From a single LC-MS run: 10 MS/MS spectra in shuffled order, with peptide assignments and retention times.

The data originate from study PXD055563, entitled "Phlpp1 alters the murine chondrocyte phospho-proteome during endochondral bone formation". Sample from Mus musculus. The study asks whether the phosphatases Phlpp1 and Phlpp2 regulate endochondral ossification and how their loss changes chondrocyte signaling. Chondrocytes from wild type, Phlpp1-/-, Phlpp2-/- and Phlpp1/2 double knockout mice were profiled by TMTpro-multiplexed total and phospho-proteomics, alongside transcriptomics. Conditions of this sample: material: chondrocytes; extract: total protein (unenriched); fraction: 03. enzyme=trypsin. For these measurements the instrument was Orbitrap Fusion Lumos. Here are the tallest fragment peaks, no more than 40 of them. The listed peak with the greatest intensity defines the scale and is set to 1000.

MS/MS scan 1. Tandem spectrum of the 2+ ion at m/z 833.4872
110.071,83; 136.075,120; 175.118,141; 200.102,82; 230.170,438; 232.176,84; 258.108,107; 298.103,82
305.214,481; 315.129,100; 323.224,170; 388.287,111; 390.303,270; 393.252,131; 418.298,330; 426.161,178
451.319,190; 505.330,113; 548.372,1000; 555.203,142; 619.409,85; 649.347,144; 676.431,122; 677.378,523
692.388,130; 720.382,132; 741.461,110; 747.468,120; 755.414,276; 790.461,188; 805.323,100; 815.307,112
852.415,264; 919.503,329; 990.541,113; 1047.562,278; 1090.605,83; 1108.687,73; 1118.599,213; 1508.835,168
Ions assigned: y2 548.372, b4 677.378, intact tag 305.214, b1 418.298, b6 919.503, b8 1047.562, a1 390.303, b9 1118.599, y1 451.319, b5 790.461, y4 676.431, y5 747.468, b7 990.541, b2 505.330, int EAG 258.108, y3 619.409, a9 1090.605, int AGA 200.102
Leading candidate: [TMTpro]-LSGDLEAGAPK[TMTpro] 0.99
Elution time: 71.7 minutes

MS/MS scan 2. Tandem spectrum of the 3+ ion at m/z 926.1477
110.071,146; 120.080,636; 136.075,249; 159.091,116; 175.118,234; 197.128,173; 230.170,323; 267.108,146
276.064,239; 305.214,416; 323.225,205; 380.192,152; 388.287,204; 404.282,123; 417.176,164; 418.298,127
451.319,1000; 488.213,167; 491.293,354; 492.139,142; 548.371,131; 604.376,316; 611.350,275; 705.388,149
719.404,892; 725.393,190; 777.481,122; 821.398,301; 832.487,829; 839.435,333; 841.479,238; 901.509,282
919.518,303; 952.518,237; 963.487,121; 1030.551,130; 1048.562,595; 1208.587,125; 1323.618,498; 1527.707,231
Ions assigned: y1 451.319, b3 719.404, b4 832.487, imm. F 120.080, b6 1048.562, b8 1323.618, intact tag 305.214, b1 491.293, y4 839.435, b2 604.376, b5 919.518, b5-H2O 901.509, y2 611.350, int C[Carbamidomethyl]D 276.064, y5 952.518, b10 1527.707, y3 725.393, int SEC[Carbamidomethyl]D 492.139, b6-H2O 1030.551, b7 1208.587, imm. W 159.091
Leading candidate: [TMTpro]-WIDLSEC[Carbamidomethyl]DFGLALLNNC[Carbamidomethyl]K[TMTpro] 0.99
Elution time: 126.1 minutes

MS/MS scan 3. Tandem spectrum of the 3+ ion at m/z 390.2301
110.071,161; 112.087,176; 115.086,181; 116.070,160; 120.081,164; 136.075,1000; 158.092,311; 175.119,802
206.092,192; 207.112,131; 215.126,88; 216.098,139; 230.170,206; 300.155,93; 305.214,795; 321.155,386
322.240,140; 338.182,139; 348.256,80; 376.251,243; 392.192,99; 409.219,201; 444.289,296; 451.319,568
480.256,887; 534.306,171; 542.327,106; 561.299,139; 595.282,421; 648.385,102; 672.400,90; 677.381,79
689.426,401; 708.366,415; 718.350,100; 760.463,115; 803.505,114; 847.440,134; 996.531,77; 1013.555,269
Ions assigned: imm. Y 136.075, y4 480.256, y1 175.119, intact tag 305.214, y5 595.282, y6 708.366, b3 689.426, y2-NH3 321.155, y1-NH3 158.092, y3 409.219, imm. R-NH3 112.087, y2 338.182, b4 760.463, y3-NH3 392.192, int LDA 300.155, b3-NH3 672.400
Leading candidate: [TMTpro]-RLDAAYR 0.99
Elution time: 38.7 minutes

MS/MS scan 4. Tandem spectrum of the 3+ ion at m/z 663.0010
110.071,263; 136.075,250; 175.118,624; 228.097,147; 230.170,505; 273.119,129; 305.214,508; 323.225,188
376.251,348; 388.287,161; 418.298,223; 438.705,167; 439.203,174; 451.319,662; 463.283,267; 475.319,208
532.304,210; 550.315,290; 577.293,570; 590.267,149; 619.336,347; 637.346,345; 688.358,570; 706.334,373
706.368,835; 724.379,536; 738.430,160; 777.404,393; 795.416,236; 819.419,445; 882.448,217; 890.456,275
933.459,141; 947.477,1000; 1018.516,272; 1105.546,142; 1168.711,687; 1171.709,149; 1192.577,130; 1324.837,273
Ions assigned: y9 947.477, b5-H2O 706.368, y1 175.118, y5 577.293, b5 724.379, intact tag 305.214, y7 819.419, b6-H2O 777.404, y6 706.334, b1 376.251, b4-H2O 619.336, b4 637.346, b3 550.315, y8 890.456, y10 1018.516, b2 463.283, b6 795.416, b7 882.448, b3-H2O 532.304, y11 1105.546, y12 1192.577, y2-NH3 273.119
Leading candidate: [TMTpro]-ASSSSASSAGALESSLDR 0.99
Elution time: 62.6 minutes

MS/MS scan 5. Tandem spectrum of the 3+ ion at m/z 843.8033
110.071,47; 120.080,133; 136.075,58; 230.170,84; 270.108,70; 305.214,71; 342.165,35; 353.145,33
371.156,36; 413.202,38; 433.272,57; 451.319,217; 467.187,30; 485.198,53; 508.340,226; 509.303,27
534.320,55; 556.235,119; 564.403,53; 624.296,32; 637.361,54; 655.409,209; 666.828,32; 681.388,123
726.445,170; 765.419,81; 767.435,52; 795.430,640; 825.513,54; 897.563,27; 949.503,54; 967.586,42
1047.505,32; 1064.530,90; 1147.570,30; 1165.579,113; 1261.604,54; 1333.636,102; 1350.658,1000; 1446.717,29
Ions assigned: b10 1350.658, b4 795.430, y2 508.340, y1 451.319, y3 655.409, y4 726.445, imm. F 120.080, b3 681.388, int PGDTNA 556.235, b8 1165.579, b10-NH3 1333.636, b7 1064.530, intact tag 305.214, int PGD 270.108, b1 433.272, b2 534.320, b9-H2O 1261.604, y5 825.513, b6 949.503, int PGDTN 485.198, a4 767.435, y7 967.586, int PGDT 371.156, b7-NH3 1047.505, b8-H2O 1147.570, b11-NH3 1446.717
Leading candidate: [TMTpro]-QTFNPGDTNALVAAVAFGK[TMTpro] 0.99
Elution time: 116.2 minutes

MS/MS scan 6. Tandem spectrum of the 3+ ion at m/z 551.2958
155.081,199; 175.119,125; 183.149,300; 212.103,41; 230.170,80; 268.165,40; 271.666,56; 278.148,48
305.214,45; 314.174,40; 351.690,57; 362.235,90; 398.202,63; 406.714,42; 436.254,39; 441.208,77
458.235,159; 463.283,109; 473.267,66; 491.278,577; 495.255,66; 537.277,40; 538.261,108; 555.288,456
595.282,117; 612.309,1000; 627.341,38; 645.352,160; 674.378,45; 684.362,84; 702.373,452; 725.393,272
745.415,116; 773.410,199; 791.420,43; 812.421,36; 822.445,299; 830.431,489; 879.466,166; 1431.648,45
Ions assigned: y6 612.309, b2 491.278, b7 830.431, y5 555.288, b5 702.373, y8 822.445, y7 725.393, int PG 155.081, b6 773.410, y9 879.466, b4 645.352, y4 458.235, y1 175.119, y6-NH3 595.282, a6 745.415, a2 463.283, y5-NH3 538.261, b1 362.235, b5-H2O 684.362, y4-NH3 441.208, b2-H2O 473.267, y5²⁺ 278.148, intact tag 305.214, a5 674.378, int PGG 212.103, int GPI 268.165, y5-H2O 537.277, b4-H2O 627.341, b7-H2O 812.421
Leading candidate: [TMTpro]-GEPGGAGPIGPPGER 0.99
Elution time: 53.4 minutes

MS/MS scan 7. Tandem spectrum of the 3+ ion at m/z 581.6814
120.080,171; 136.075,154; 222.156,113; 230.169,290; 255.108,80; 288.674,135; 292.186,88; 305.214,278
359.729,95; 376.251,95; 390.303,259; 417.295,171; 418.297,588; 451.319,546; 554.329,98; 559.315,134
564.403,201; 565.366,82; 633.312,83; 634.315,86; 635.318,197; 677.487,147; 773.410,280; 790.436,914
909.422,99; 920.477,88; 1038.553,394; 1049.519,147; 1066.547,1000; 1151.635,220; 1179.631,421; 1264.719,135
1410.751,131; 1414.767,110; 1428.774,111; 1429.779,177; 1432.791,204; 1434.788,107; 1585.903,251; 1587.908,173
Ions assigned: b6 1066.547, b4 790.436, y1 451.319, b7 1179.631, a6 1038.553, b4-NH3 773.410, intact tag 305.214, a7 1151.635, y2 564.403, imm. F 120.080, y3 677.487, b6-NH3 1049.519, b2²⁺ 288.674, y8-H2O 1264.719, b2-NH3 559.315, b5-NH3 920.477
Leading candidate: [TMTpro]-RDVDFELIK[TMTpro] 0.99
Elution time: 83.1 minutes

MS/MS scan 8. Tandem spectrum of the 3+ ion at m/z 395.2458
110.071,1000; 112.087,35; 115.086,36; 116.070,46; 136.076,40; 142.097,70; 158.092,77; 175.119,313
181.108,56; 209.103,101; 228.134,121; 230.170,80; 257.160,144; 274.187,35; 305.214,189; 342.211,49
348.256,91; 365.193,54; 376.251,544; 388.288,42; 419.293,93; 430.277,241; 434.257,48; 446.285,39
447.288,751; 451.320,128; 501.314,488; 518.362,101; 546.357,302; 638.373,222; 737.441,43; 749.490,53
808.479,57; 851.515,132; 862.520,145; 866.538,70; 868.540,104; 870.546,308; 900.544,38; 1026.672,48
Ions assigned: imm. H 110.071, b2 447.288, b1 376.251, y5 501.314, y1 175.119, b3 546.357, y4 430.277, y6 638.373, intact tag 305.214, y2-NH3 257.160, int AGV 228.134, int HA 209.103, a3 518.362, a2 419.293, a1 348.256, y1-NH3 158.092, y8 808.479, int HA-CO 181.108, int VHAG 365.193, b4²⁺ 342.211, y7 737.441, y2 274.187, imm. R-NH3 112.087
Leading candidate: [TMTpro]-AAVHAGVVR 0.99
Elution time: 34.8 minutes

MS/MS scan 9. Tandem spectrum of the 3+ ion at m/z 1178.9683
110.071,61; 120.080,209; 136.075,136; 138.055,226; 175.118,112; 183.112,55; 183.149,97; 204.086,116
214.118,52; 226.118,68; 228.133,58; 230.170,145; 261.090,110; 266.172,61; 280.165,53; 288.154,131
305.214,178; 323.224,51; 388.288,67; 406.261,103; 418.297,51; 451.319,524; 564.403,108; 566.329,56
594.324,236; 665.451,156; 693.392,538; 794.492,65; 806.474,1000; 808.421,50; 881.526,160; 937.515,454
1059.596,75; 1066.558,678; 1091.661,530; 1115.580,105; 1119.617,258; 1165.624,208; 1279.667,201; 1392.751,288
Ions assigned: b5 806.474, b7 1066.558, b4 693.392, y7 1091.661, y1 451.319, b6 937.515, b10 1392.751, y19-H2O²⁺ 1119.617, b3 594.324, imm. F 120.080, b8 1165.624, b9 1279.667, intact tag 305.214, y5 881.526, y3 665.451, int ME 261.090, y2 564.403, b1 406.261, y4 794.492, int NL 228.133, a3 566.329, int VN 214.118
Leading candidate: [TMTpro]-TGMVLMEVNLLSGFSASSDSIPLSETLK[TMTpro] 0.99
Elution time: 132.0 minutes

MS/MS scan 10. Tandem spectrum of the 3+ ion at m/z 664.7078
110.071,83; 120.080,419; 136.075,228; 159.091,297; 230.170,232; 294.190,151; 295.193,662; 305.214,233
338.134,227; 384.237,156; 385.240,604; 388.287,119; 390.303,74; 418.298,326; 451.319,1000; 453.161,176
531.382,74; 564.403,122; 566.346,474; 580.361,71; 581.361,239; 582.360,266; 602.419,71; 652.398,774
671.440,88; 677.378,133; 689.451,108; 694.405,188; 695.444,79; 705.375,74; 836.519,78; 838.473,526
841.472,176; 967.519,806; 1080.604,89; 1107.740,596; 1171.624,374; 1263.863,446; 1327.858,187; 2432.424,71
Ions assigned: y1 451.319, b5 967.519, b3 652.398, b4 838.473, y2 566.346, imm. F 120.080, b1 418.298, imm. W 159.091, b2 581.361, intact tag 305.214, imm. Y 136.075, y3 694.405, y4 841.472, y3-NH3 677.378, b6 1080.604, a1 390.303
Leading candidate: [TMTpro]-LYAWELAFQDK[TMTpro] 0.99
Elution time: 116.1 minutes